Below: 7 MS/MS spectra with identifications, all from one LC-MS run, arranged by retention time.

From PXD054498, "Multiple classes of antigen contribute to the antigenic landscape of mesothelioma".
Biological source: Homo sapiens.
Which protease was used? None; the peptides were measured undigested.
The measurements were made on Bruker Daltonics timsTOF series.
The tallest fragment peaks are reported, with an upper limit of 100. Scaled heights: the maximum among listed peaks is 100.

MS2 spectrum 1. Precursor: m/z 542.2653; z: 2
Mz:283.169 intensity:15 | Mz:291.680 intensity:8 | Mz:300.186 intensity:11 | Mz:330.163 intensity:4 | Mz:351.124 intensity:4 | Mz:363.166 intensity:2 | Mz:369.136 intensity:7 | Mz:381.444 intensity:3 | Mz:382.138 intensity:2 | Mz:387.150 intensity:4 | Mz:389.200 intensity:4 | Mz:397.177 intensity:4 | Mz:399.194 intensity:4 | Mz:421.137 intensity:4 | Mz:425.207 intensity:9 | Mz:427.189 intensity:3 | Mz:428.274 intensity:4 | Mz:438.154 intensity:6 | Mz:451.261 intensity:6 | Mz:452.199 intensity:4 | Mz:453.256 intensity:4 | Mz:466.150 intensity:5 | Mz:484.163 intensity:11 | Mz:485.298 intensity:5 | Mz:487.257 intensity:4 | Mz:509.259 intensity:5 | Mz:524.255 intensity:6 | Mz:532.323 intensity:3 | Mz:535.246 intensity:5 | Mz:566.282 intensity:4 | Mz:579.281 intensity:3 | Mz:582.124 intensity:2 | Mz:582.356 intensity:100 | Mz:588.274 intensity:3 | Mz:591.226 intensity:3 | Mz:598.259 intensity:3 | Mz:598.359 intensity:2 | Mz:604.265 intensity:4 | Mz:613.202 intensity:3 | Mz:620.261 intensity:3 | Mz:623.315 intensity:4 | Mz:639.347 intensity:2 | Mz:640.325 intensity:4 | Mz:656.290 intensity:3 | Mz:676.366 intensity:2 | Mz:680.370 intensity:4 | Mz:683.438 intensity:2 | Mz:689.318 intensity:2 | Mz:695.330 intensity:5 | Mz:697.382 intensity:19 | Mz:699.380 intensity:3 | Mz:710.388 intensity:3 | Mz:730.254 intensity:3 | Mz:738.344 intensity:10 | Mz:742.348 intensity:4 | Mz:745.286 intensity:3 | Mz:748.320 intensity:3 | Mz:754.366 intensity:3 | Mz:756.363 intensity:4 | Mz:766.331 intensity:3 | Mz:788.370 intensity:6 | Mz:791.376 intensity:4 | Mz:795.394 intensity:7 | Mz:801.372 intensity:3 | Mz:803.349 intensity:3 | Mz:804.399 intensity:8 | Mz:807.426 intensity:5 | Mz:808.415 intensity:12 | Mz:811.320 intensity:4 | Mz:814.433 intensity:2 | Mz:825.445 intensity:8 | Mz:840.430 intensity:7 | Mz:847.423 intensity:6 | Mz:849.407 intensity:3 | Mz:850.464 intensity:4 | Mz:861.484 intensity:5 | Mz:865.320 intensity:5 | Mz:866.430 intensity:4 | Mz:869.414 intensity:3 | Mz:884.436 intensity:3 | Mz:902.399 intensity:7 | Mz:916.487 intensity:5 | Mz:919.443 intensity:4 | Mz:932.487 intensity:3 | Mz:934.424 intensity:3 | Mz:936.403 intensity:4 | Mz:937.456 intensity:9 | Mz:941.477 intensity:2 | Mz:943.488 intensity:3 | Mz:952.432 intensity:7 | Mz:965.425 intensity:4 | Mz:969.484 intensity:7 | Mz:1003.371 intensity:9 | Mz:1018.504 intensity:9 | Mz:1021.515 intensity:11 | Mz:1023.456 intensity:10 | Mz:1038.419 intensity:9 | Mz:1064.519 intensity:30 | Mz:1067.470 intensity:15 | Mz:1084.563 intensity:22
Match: EEQDPGKPAL, probability 0.99
Mods: none
From protein: Interleukin-17 receptor A (IL17RA, Q96F46)
Organism: Homo sapiens
Order not shown by the fragments: P8-A9
Annotation:
- y6-NH3 2+, 283.169
- y6 2+, 291.680
- y3, 300.186
- b3-H2O, 369.136
- b3, 387.150
- y4, 428.274
- PGKPA internal, 451.261
- b4-H2O, 484.163
- y5, 485.298
- y6, 582.356
- y7-NH3, 680.370
- y7, 697.382
- b7-H2O, 766.331
- y8-H2O, 807.426
- y8-NH3, 808.415
- y8, 825.445
- b9-H2O, 934.424
- y9-NH3, 937.456
- b9, 952.432

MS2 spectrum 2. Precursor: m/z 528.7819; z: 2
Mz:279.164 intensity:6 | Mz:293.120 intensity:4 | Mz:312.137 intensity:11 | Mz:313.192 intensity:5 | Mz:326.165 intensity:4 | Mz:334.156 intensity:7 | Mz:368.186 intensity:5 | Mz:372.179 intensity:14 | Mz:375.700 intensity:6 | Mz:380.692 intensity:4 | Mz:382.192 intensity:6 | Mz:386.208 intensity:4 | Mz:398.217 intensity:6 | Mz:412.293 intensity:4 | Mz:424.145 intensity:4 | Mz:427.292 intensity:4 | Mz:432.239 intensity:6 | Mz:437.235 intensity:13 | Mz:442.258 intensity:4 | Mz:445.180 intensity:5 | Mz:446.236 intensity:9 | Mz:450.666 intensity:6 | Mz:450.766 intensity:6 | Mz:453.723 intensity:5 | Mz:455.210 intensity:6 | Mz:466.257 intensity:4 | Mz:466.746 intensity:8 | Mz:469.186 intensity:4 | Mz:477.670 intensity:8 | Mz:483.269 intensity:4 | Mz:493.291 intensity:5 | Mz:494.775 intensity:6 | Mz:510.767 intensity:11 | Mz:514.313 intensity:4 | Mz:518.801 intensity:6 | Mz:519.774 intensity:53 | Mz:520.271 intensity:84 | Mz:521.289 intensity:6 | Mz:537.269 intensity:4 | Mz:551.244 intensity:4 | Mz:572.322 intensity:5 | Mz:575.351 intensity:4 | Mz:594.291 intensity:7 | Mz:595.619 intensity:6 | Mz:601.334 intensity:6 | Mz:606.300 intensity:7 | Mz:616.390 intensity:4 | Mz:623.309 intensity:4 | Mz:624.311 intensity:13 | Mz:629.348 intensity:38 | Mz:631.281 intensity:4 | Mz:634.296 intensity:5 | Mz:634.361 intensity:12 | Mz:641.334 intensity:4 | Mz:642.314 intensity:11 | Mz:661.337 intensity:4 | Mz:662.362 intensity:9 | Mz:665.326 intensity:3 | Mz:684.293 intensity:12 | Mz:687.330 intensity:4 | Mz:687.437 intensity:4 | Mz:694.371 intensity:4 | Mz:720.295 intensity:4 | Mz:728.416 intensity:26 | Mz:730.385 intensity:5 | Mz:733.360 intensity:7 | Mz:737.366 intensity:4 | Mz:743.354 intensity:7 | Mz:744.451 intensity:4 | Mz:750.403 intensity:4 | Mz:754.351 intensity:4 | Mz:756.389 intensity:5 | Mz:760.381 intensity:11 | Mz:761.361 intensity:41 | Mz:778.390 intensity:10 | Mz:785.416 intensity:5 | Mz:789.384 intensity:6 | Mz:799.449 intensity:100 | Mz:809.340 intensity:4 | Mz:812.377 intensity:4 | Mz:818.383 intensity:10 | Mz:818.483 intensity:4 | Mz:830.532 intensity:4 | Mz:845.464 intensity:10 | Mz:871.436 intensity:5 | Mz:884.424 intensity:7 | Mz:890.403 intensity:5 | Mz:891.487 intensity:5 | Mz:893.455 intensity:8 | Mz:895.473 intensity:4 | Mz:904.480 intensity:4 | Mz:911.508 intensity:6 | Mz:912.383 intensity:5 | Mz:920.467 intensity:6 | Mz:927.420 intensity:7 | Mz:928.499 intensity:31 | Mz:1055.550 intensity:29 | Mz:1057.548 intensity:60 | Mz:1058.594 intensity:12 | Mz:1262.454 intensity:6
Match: QEAVGRHIF, probability 0.99
Mods: none
From protein: SWI/SNF-related matrix-associated actin-dependent regulator of chromatin subfamily D member 2 (SMARCD2, Q92925)
Organism: Homo sapiens
Order not shown by the fragments: none
Annotation:
- y2, 279.164
- VGR internal, 313.192
- b7-H2O 2+, 380.692
- y3-H2O, 398.217
- b8-H2O 2+, 437.235
- b8 2+, 446.236
- p-H2O 2+, 519.774
- p-NH3 2+, 520.271
- y4, 572.322
- b6-H2O, 623.309
- b6-NH3, 624.311
- y5, 629.348
- b6, 641.334
- y6, 728.416
- a7, 750.403
- b7-H2O, 760.381
- b7-NH3, 761.361
- b7, 778.390
- y7, 799.449
- b8, 891.487
- y8, 928.499

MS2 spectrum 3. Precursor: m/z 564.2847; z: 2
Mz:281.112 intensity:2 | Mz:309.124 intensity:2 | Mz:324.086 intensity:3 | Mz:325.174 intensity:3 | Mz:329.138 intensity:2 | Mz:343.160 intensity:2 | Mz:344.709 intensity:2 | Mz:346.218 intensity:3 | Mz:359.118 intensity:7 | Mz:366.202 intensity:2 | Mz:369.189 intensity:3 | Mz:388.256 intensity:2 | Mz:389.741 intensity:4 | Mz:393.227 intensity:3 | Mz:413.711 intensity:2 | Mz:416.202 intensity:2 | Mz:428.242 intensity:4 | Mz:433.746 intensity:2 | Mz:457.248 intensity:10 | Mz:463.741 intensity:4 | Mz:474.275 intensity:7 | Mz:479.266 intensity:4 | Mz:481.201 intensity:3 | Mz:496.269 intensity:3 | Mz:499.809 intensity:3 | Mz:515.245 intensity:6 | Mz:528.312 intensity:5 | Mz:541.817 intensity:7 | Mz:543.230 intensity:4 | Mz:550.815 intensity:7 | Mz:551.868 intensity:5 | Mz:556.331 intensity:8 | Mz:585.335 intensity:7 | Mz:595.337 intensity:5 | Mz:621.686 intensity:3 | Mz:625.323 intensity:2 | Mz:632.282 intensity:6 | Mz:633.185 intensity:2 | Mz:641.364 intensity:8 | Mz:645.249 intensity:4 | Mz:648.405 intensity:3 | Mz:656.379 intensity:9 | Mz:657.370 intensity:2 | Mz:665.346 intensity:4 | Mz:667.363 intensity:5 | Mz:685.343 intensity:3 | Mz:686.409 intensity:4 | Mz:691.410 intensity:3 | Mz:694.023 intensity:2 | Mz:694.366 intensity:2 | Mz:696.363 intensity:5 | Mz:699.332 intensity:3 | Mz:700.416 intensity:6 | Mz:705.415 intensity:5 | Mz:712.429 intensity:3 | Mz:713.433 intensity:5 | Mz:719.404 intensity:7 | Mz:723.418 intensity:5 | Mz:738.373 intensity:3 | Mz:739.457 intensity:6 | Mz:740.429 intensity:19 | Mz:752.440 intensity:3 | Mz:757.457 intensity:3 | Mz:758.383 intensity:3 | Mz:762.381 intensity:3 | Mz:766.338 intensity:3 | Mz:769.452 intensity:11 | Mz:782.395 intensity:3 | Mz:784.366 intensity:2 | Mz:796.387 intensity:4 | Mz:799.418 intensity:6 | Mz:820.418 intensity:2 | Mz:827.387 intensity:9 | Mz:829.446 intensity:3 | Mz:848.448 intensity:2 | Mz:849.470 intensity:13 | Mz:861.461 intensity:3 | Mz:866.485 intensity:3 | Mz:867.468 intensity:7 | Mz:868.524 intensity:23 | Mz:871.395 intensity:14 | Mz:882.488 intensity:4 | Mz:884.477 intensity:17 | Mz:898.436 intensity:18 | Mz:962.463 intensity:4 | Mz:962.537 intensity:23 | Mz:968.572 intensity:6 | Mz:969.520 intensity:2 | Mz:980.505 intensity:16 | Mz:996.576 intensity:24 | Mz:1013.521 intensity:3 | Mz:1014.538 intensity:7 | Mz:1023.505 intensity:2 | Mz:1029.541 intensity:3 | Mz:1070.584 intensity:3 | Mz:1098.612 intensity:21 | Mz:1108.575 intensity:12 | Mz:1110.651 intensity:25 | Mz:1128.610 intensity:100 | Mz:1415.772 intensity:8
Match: NEDLAKKYF, probability 0.90
Mods: none
From protein: SNF-related serine/threonine-protein kinase (SNRK, Q9NRH2)
Organism: Homo sapiens
Order not shown by the fragments: none
Annotation:
- y2, 329.138
- b3, 359.118
- y7-H2O 2+, 433.746
- y3, 457.248
- a5, 515.245
- b5, 543.230
- y4, 585.335
- y5, 656.379
- y6-NH3, 752.440
- y6, 769.452
- b7-NH3, 782.395
- b7, 799.418
- y7-H2O, 866.485
- y7-NH3, 867.468
- y7, 884.477
- b8, 962.463
- y8, 1013.521

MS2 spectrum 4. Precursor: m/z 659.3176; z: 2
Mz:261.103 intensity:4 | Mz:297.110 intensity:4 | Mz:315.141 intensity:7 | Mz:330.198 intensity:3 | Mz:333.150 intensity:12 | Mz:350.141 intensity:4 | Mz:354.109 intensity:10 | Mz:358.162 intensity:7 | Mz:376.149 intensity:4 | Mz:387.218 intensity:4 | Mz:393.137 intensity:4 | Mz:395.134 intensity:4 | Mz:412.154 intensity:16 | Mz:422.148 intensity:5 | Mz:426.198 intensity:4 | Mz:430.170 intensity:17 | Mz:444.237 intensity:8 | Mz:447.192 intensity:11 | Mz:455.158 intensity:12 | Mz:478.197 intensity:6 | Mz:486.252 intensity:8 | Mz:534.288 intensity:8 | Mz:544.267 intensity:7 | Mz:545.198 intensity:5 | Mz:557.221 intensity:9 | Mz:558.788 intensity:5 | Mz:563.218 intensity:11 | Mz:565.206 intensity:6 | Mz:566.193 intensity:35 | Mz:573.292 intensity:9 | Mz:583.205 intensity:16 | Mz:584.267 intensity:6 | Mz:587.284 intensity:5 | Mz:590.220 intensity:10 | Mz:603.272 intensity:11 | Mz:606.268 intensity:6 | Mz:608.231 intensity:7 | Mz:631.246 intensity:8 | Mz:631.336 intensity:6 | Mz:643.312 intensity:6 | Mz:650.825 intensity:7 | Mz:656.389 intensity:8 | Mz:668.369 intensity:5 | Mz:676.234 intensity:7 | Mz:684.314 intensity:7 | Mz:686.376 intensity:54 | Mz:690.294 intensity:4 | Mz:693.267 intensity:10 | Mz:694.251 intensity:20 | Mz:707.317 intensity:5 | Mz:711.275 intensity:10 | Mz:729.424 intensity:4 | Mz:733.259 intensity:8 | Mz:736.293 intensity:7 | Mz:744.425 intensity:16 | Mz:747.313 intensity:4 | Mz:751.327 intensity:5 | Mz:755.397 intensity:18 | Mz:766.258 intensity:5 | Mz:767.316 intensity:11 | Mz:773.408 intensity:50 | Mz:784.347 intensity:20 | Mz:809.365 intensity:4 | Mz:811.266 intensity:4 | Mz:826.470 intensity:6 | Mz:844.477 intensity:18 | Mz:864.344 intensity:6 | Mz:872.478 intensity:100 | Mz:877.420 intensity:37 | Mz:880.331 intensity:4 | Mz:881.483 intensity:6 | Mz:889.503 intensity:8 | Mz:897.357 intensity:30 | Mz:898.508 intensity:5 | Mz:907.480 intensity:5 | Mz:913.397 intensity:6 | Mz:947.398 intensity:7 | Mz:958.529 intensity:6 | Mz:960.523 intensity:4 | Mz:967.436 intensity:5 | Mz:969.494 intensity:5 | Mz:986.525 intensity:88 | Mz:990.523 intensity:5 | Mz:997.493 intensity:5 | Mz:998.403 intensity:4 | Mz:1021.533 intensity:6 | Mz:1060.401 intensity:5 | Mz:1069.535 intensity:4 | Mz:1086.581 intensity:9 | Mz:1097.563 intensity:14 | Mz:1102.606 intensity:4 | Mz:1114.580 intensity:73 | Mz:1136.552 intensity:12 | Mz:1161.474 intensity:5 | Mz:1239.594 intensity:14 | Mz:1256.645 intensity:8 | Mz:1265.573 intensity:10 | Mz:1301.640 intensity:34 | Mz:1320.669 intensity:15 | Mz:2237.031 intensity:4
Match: KYLEPLYNDY, probability 0.90
Mods: none
From protein: Pre-mRNA-splicing factor 38A (PRPF38A, Q8NAV1)
Organism: Homo sapiens
Order not shown by the fragments: K1-L3
Annotation:
- y2, 297.110
- y3-H2O, 393.137
- b4, 534.288
- b5, 631.336
- b6, 744.425
- y6-NH3, 767.316
- y6, 784.347
- b7, 907.480
- y7, 913.397
- b8, 1021.533
- b9, 1136.552
Likely interfering peptide: SEIRSISVNQW, charge 2, m/z 659.84; its peaks: y2 333.150, y3 447.192, b5 573.292, b6 686.376, b7 773.408, b8 872.478, b9 986.525, y9 1102.606, b10 1114.580

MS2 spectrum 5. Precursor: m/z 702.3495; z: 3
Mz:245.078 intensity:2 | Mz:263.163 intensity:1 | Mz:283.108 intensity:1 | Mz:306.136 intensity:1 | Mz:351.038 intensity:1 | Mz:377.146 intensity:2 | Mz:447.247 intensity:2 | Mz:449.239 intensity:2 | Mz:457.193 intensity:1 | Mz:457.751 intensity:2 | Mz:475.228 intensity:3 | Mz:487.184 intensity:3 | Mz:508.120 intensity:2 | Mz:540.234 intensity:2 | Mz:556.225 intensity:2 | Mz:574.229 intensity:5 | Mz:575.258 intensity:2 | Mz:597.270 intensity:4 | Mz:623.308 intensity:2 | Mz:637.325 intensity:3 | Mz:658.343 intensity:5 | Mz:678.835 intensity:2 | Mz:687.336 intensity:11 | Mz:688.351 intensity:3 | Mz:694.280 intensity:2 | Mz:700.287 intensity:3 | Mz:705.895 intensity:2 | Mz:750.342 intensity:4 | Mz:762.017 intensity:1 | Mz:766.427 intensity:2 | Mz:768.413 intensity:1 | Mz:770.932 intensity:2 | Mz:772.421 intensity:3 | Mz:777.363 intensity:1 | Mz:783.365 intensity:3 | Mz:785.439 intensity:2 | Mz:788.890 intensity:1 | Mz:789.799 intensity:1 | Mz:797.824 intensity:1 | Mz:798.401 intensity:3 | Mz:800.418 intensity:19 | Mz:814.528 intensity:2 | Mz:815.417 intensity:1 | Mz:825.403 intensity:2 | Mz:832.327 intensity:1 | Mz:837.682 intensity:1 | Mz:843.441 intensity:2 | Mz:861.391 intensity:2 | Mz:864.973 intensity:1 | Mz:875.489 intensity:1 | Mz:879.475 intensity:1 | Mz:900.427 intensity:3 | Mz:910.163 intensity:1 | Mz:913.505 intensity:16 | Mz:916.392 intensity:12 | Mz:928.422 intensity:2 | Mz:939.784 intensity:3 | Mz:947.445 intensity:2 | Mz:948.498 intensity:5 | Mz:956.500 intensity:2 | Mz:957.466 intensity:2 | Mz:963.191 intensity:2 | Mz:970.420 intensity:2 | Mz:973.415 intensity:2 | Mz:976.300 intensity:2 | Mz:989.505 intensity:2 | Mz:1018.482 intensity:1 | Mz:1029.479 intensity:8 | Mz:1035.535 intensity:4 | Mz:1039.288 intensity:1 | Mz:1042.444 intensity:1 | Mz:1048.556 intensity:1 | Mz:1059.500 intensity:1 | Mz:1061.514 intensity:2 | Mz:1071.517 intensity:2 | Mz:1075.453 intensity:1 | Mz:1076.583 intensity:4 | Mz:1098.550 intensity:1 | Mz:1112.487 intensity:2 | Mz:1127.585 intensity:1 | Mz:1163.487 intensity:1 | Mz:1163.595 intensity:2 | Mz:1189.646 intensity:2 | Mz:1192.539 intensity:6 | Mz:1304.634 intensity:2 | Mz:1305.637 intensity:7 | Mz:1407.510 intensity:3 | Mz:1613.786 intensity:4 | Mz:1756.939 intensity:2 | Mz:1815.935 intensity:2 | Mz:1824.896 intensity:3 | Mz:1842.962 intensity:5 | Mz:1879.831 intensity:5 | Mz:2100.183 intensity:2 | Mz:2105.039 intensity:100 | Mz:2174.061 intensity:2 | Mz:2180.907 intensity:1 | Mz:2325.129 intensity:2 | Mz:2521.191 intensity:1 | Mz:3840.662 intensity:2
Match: SDRNTLIIYLDKVSHSED, probability 0.99
Mods: none
From protein: Complement C3 (C3, P01024)
Organism: Homo sapiens
Order not shown by the fragments: S1-L6, D11-V13, H15-S16, E17-D18
Annotation:
- y2-H2O, 245.078
- y4, 487.184
- b6, 687.336
- b6 isotope, 688.351
- b13 2+, 766.427
- a7, 772.421
- y7-H2O, 783.365
- b7, 800.418
- b8, 913.505
- y8, 916.392
- y9, 1029.479
- b9, 1076.583
- b10, 1189.646
- y10, 1192.539
- y11, 1305.637
- b16, 1842.962
- p, 2105.039

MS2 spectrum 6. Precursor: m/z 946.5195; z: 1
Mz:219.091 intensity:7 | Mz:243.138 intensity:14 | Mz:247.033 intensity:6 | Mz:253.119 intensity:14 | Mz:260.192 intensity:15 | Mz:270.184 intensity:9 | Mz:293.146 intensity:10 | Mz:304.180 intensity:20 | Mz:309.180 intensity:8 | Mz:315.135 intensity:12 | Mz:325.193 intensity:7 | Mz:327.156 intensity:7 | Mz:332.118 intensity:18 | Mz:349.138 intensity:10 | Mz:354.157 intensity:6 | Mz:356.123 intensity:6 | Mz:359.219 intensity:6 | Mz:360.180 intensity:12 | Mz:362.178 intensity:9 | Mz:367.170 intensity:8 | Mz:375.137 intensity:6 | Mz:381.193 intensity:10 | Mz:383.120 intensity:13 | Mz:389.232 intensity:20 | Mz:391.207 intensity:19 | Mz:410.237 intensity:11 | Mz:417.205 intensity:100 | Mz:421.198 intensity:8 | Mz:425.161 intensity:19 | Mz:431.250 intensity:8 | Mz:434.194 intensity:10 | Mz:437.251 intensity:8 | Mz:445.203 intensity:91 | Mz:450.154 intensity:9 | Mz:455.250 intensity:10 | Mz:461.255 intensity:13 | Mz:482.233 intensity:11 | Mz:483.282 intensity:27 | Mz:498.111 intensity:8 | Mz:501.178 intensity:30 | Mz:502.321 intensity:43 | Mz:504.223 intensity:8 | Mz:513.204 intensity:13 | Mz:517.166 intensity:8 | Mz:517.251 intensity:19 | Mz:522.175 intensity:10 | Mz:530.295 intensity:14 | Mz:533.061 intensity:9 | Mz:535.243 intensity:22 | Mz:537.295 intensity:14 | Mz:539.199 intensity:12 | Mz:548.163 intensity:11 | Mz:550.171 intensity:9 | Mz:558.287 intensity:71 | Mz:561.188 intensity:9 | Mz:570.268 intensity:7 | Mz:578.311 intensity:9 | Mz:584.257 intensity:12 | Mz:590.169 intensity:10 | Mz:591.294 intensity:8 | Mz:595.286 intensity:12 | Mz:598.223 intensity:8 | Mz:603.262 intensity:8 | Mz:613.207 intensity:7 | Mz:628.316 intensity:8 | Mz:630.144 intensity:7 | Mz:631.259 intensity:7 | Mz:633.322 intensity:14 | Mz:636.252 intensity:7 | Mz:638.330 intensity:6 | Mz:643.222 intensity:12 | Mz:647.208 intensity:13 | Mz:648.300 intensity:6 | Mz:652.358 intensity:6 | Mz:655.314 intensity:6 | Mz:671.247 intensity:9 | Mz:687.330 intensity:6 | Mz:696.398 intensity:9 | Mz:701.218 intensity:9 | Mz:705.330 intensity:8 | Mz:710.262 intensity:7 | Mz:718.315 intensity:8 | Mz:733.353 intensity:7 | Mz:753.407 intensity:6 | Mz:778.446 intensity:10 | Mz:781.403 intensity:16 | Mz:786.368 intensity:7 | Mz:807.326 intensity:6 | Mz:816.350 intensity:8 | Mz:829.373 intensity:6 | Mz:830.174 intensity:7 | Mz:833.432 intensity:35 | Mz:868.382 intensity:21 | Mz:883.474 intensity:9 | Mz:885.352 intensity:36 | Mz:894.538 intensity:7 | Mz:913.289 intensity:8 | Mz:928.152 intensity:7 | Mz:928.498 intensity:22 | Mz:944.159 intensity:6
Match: IEVCLEKL, probability 0.98
Mods: none
From protein: DmX-like protein 1 (DMXL1, Q9Y485)
Organism: Homo sapiens
Order not shown by the fragments: V3-C4, K7-L8
Annotation:
- b2, 243.138
- y2, 260.192
- EVC internal, 332.118
- y3, 389.232
- a4, 417.205
- b4, 445.203
- y4, 502.321
- a5, 530.295
- b5, 558.287
- b6, 687.330
- y7, 833.432
- p-H2O, 928.498

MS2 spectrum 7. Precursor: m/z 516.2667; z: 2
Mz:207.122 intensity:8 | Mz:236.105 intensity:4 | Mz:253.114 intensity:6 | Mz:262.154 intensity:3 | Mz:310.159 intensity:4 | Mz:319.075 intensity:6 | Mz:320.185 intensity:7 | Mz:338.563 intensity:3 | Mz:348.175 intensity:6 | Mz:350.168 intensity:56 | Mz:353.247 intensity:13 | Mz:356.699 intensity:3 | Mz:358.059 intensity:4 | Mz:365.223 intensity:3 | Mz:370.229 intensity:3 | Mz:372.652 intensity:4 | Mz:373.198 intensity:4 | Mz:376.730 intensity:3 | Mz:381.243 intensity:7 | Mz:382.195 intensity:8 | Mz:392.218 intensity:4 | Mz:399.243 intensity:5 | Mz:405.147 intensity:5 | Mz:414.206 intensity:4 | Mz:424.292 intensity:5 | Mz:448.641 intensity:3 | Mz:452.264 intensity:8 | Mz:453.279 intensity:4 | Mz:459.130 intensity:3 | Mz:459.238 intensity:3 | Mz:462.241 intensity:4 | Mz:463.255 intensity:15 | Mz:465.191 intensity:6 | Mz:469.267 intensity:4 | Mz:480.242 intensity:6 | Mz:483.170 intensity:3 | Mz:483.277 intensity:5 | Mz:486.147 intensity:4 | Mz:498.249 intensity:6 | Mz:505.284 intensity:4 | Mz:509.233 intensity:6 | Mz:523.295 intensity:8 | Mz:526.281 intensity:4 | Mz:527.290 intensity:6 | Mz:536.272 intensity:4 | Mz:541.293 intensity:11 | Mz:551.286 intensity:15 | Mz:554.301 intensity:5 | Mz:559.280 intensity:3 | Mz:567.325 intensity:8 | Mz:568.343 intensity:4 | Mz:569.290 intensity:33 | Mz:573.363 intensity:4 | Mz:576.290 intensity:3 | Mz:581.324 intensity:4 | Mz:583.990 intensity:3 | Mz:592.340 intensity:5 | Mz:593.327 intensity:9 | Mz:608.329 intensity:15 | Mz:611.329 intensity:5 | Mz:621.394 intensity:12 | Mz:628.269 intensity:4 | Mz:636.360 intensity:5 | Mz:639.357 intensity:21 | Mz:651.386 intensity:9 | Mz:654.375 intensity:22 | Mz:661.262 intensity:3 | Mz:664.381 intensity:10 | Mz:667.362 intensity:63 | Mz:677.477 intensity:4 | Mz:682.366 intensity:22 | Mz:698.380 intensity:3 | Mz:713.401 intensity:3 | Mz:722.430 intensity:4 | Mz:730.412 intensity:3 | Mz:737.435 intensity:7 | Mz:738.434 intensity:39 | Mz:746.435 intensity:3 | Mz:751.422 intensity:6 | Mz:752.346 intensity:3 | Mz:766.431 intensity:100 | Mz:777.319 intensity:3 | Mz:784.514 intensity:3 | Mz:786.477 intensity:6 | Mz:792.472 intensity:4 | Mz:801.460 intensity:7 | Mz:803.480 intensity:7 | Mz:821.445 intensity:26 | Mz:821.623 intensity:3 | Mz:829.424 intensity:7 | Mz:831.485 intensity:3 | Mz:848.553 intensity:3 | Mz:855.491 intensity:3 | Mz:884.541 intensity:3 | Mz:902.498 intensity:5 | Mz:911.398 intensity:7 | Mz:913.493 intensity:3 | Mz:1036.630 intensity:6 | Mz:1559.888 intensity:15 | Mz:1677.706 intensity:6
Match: TEAPGLIPSF, probability 0.90; or VDGSPLLPSF, probability 0.10
Mods: none
From protein: Ubiquilin-2 (UBQLN2, Q9UHD9)
Organism: Homo sapiens
Order not shown by the fragments: T1-E2, P4-L6, S9-F10
Annotation (first sequence):
- y2, 253.114
- y3, 350.168
- y4, 463.255
- a6, 541.293
- b6-H2O, 551.286
- b6, 569.290
- a7, 654.375
- b7-H2O, 664.381
- b7, 682.366
- y7, 730.412
- y8, 801.460